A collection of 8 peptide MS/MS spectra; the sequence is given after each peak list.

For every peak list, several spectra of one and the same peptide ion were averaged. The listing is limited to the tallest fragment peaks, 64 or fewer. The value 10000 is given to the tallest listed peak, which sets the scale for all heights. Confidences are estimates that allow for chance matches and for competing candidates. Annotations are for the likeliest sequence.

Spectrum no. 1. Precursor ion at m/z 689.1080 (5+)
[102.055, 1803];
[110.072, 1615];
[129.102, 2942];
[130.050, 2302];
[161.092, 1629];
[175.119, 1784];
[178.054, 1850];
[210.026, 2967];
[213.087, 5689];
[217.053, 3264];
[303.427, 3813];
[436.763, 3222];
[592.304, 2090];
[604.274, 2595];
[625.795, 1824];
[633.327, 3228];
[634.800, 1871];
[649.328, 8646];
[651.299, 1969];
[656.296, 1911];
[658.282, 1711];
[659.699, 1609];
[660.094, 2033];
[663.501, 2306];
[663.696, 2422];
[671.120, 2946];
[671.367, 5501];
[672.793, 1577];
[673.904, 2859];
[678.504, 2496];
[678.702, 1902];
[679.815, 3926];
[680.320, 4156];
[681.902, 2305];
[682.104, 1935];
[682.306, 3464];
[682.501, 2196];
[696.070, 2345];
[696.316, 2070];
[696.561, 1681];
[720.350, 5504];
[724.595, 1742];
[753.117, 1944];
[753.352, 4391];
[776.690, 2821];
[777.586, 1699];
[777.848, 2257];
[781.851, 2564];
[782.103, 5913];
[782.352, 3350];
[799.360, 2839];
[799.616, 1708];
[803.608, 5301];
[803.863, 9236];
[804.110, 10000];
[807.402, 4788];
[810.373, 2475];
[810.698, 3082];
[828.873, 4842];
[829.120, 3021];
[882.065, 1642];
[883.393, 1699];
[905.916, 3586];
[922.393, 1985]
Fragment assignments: 175.12 = y1, 592.30 = y6, 649.33 = y7, 807.40 = y9, 651.30 = y14++, 905.92 = y18++, 604.27 = y18+++, 776.69 = y23+++, 810.37 = y24+++, 882.07 = y26+++, 130.05 = b1, 213.09 = b2-H2O, 102.06 = a1, 110.07 = Imm-H, 810.70 = y24+++ iso1
Leading candidate: [+42.0106]-STSDDIHNTTATGKC[+57.0215]PFHQGGHDQSAGGGTTTR
Posterior probability: 0.90
Lower-ranked matches: -

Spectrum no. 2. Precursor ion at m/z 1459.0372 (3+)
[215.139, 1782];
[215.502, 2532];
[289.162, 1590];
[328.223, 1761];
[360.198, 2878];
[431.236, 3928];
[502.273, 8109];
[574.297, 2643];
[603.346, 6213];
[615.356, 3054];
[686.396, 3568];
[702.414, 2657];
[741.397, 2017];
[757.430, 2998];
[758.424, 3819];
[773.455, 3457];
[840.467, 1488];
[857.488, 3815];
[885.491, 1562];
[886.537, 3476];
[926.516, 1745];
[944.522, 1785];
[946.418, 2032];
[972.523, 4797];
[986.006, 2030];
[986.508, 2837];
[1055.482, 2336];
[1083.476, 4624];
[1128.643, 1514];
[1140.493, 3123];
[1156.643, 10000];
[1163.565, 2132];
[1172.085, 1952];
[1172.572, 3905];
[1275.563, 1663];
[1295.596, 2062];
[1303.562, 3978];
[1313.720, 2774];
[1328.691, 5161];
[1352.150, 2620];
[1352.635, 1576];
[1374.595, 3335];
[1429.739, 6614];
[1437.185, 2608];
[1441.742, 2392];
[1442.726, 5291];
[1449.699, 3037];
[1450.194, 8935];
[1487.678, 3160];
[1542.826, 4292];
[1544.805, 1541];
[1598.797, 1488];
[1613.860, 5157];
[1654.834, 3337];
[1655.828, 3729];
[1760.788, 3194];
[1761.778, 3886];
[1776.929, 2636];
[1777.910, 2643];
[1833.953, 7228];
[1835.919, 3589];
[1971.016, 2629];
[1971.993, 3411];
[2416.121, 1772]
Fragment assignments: 1172.57 = y23++, 215.14 = b2, 328.22 = b3, 574.30 = b5, 946.42 = b8, 1083.48 = b9, 1140.49 = b10, 1303.56 = b11, 1374.60 = b12, 1487.68 = b13, 1760.79 = b16, 1450.19 = b28++, 1055.48 = a9, 1275.56 = a11, 1761.78 = b16 iso1
Leading candidate: TLLMDEQDHGYALTGDALSQAAIAAAN[+0.9840]RSHM[+15.9949]PYSKSPSGVAL
Posterior probability: 0.90
Lower-ranked matches: -
From protein: Cytidine deaminase (cdd, P0ABF6)

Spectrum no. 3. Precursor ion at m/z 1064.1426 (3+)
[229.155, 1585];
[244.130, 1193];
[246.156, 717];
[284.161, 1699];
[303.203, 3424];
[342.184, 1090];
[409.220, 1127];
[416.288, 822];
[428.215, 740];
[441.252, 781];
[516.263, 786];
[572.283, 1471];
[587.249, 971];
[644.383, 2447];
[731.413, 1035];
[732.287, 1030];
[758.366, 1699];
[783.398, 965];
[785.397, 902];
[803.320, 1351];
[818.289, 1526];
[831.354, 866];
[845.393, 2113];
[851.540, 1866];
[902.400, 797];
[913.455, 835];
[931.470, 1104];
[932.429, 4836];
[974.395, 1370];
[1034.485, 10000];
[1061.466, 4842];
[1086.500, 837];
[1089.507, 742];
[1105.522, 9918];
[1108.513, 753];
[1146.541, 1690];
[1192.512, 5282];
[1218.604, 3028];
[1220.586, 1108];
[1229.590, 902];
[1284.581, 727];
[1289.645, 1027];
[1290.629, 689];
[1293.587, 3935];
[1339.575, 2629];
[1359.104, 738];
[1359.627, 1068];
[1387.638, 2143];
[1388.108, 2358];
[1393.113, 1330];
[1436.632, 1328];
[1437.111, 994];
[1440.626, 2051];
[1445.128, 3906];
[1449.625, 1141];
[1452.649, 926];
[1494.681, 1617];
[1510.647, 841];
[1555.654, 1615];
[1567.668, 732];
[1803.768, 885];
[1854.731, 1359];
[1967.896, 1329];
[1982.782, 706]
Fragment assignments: 246.16 = y2, 409.22 = y3, 572.28 = y4, 758.37 = y5, 845.39 = y6, 932.43 = y7, 1061.47 = y8, 1192.51 = y9, 1339.58 = y10, 1440.63 = y11, 1555.65 = y12, 1803.77 = y14, 1293.59 = y21++, 1359.10 = y22++, 1445.13 = y24++, 1387.64 = b13, 1284.58 = y21-H2O++, 284.16 = b3-H2O, 587.25 = b6-H2O, 1359.63 = y22++ iso1
Leading candidate: TTVN[+0.9840]GMPALRETDTFDTFMESSWYYAR
Posterior probability: 0.99
Lower-ranked matches: -
From protein: Leucine--tRNA ligase (leuS, P07813)

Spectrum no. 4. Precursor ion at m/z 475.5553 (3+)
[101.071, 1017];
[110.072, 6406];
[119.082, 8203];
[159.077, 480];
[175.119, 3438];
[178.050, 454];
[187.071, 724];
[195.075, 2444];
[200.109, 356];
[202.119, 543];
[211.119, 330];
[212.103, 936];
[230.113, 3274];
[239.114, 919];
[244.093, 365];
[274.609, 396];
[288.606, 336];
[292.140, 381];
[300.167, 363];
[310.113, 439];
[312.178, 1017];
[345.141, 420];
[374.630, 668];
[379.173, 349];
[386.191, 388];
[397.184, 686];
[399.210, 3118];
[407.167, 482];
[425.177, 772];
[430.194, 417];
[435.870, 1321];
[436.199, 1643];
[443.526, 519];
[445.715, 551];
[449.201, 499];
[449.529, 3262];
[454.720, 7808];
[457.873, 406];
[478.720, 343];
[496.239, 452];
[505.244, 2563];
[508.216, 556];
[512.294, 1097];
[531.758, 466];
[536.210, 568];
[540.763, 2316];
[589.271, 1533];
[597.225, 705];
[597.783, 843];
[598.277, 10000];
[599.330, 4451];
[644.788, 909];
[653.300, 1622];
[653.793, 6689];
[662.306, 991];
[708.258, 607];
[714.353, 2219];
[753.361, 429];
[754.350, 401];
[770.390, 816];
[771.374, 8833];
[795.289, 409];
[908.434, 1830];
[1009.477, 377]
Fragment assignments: 175.12 = y1, 312.18 = y2, 399.21 = y3, 200.11 = y3++, 512.29 = y4, 599.33 = y5, 300.17 = y5++, 714.35 = y6, 771.37 = y7, 386.19 = y7++, 908.43 = y8, 454.72 = y8++, 1009.48 = y9, 505.24 = y9++, 540.76 = y10++, 598.28 = y11++, 662.31 = y12++, 230.11 = b2, 345.14 = b3, 753.36 = y7-H2O, 754.35 = y7-NH3, 445.72 = y8-H2O++, 496.24 = y9-H2O++, 531.76 = y10-H2O++, 589.27 = y11-H2O++, 653.30 = y12-H2O++, 653.79 = y12-NH3++, 212.10 = b2-H2O, 202.12 = a2, 159.08 = internal DA-CO, 187.07 = internal DA, 211.12 = internal TH-CO, 239.11 = internal TH, 244.09 = internal QD, 310.11 = internal HGN[+0.9840], 425.18 = internal DATH, 101.07 = Imm-Q, 110.07 = Imm-H
Leading candidate: TQDATHGN[+0.9840]SLSHR
Posterior probability: 0.99
Lower-ranked matches: -
From protein: Large ribosomal subunit protein uL3 (rplC, P60438)

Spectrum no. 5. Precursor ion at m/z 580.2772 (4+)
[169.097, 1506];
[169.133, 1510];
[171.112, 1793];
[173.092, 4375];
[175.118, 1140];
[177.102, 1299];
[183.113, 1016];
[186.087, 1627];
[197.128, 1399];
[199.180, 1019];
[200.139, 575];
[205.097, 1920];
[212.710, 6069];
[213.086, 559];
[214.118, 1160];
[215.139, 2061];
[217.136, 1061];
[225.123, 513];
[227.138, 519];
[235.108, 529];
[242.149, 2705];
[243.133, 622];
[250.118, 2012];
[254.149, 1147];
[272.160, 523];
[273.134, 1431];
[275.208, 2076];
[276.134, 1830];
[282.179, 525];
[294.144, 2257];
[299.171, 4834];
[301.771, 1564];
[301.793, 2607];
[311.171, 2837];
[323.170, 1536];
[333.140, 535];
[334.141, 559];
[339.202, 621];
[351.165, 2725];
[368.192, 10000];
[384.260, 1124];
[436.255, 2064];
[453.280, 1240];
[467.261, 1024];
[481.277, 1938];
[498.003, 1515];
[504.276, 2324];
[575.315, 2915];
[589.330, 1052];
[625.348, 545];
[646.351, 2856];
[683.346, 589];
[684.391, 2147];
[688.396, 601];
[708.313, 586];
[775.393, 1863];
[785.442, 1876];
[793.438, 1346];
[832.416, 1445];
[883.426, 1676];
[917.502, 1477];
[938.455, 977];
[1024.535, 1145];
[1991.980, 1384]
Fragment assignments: 275.21 = y2, 504.28 = y5, 575.32 = y6, 646.35 = y7, 775.39 = y8, 938.46 = y9, 173.09 = b2, 272.16 = b3, 254.15 = b3-H2O, 368.19 = b4-H2O, 186.09 = internal AGG, 708.31 = internal PLHDNM
Leading candidate: TAVNWTPLHDNMYEAAGGDKK
Posterior probability: 0.90
Lower-ranked matches: -
From protein: Glycine betaine/proline betaine-binding periplasmic protein (proX, P0AFM2)

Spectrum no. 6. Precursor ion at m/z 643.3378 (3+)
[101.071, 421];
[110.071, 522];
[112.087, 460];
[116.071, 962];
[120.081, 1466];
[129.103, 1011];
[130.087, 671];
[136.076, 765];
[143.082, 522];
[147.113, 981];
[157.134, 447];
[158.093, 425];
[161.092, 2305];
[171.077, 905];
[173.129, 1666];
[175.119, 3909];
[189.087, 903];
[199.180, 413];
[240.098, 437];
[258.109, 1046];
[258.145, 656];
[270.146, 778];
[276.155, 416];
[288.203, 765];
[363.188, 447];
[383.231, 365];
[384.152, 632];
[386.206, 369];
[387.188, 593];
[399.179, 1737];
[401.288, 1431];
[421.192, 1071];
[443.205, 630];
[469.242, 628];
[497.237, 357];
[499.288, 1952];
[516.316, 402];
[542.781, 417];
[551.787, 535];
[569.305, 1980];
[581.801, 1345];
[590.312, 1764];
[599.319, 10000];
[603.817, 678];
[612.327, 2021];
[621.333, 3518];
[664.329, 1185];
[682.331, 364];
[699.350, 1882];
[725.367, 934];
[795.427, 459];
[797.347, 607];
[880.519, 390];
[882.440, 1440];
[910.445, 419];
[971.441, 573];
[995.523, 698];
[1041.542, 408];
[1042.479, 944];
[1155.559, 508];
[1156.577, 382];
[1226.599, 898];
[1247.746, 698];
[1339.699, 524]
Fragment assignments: 147.11 = y1, 971.44 = y8, 1042.48 = y9, 1155.56 = y10, 1226.60 = y11, 189.09 = b2, 129.10 = y1-H2O, 130.09 = y1-NH3, 797.35 = y6-H2O, 399.18 = y6-H2O++, 171.08 = b2-H2O, 258.11 = b3-H2O, 161.09 = a2, 101.07 = Imm-Q, 136.08 = Imm-Y, 1156.58 = y10 iso1
Leading candidate: TSSLSILAIAGVEPYQEK with a sodium ion in place of a proton (+21.982 Da) (unlocalised)
Posterior probability: 0.90
Lower-ranked matches: -
From protein: RNA polymerase-binding transcription factor DksA (dksA, P0ABS1)

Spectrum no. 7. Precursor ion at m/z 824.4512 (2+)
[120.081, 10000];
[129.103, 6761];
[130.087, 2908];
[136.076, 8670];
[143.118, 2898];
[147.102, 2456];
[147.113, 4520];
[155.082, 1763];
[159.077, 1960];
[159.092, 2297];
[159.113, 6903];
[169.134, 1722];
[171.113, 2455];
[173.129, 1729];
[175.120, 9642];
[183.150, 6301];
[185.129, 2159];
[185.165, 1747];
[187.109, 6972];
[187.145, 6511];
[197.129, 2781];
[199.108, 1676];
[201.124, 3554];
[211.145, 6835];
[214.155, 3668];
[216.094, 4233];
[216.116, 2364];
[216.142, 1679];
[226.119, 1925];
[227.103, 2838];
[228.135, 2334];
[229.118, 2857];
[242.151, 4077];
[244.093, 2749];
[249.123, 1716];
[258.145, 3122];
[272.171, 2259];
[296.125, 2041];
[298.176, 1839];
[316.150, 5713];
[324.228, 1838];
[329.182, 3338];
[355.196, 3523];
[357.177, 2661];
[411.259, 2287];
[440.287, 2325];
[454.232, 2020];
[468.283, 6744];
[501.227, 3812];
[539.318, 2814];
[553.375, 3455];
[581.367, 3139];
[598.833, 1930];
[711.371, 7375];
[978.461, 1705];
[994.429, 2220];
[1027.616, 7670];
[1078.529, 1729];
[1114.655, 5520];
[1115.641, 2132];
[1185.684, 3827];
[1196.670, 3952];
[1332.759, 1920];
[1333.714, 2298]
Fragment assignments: 175.12 = y1, 1027.62 = y9, 1114.66 = y10, 1185.68 = y11, 1332.76 = y12, 187.11 = b2, 316.15 = b3, 159.11 = a2, 357.18 = internal ASPT, 411.26 = internal PTIV, 120.08 = Imm-F, 1115.64 = y10 iso1
Leading candidate: SVEFASPTIVLITDR
Posterior probability: 0.90
Lower-ranked matches: -

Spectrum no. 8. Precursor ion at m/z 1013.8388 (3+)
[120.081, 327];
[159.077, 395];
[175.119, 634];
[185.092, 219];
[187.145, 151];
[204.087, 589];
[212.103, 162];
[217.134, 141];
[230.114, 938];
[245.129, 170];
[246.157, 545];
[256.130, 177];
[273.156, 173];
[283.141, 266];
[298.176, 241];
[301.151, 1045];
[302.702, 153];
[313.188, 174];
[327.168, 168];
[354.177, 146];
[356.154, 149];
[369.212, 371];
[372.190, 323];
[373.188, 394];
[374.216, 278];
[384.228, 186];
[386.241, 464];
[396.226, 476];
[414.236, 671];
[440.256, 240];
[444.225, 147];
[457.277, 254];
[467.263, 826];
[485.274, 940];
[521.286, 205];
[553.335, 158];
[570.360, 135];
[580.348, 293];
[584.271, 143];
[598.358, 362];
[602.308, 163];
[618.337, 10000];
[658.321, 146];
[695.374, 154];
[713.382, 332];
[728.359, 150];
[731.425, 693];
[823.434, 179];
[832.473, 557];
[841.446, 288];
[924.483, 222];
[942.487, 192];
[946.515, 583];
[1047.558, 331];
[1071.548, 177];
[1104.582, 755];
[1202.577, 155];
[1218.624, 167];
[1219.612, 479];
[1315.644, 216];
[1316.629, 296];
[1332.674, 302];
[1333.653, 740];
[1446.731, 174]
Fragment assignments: 175.12 = y1, 246.16 = y2, 374.22 = y3, 521.29 = y4, 618.34 = y5, 731.43 = y6, 832.47 = y7, 946.52 = y8, 1047.56 = y9, 1104.58 = y10, 1218.62 = y11, 1332.67 = y12, 159.08 = b2, 230.11 = b3, 301.15 = b4, 414.24 = b5, 485.27 = b6, 598.36 = b7, 713.38 = b8, 841.45 = b10, 942.49 = b11, 1315.64 = y12-NH3, 658.32 = y12-NH3++, 212.10 = b3-H2O, 283.14 = b4-H2O, 396.23 = b5-H2O, 467.26 = b6-H2O, 580.35 = b7-H2O, 695.37 = b8-H2O, 823.43 = b10-H2O, 924.48 = b11-H2O, 1071.55 = b12-H2O, 273.16 = a4, 386.24 = a5, 457.28 = a6, 570.36 = a7, 217.13 = internal PF-CO, 245.13 = internal PF, 313.19 = internal GAAL, 373.19 = internal PFQ, 444.23 = internal PFQA, 120.08 = Imm-F, 1316.63 = y12-NH3 iso1
Leading candidate: TGAALALDGATFSSETTLNNGTNTIPFQAR
Posterior probability: 0.99
Lower-ranked matches: -

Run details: The material is from Escherichia coli. Fragmentation mode: HCD.